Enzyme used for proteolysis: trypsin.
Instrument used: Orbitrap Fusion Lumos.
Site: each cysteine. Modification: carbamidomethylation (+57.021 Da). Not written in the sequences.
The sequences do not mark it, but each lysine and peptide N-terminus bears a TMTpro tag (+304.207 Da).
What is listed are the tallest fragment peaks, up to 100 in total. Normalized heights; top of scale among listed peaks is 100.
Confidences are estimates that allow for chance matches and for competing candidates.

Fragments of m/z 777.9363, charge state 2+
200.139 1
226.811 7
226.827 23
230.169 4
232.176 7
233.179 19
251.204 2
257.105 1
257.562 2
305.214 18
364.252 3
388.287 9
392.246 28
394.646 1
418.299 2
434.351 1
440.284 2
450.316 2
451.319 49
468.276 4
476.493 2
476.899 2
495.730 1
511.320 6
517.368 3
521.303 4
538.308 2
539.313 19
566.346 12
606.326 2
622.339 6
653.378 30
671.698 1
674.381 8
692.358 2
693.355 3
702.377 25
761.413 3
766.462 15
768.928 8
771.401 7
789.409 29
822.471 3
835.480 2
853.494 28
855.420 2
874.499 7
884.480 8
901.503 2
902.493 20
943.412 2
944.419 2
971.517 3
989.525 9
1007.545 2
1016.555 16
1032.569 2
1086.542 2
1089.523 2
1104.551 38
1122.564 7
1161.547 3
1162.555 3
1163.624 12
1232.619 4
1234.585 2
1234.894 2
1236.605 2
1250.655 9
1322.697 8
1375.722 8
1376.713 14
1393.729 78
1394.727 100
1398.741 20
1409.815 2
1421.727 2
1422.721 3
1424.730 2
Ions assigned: 305.214 = whole tag, 364.252 = a1, 392.246 = b1, 451.319 = y1, 511.320 = a2, 521.303 = b2-H2O, 539.313 = b2, 566.346 = y2, 653.378 = y3, 674.381 = a3, 702.377 = b3, 761.413 = a4, 766.462 = y4, 768.928 = precursor-H2O^2, 771.401 = b4-H2O, 789.409 = b4, 835.480 = y5-H2O, 853.494 = y5, 874.499 = a5, 884.480 = b5-H2O, 902.493 = b5, 971.517 = b6-H2O, 989.525 = b6, 1016.555 = y6, 1086.542 = b7-H2O, 1104.551 = b7, 1163.624 = y7
Matches:
1) SFYSLSDK | 0.99
Modified residues: only the fixed ones | Monoisotopic mass: 1553.8587 Da | Mass error: -0.4 ppm | Share of listed intensity explained: 51%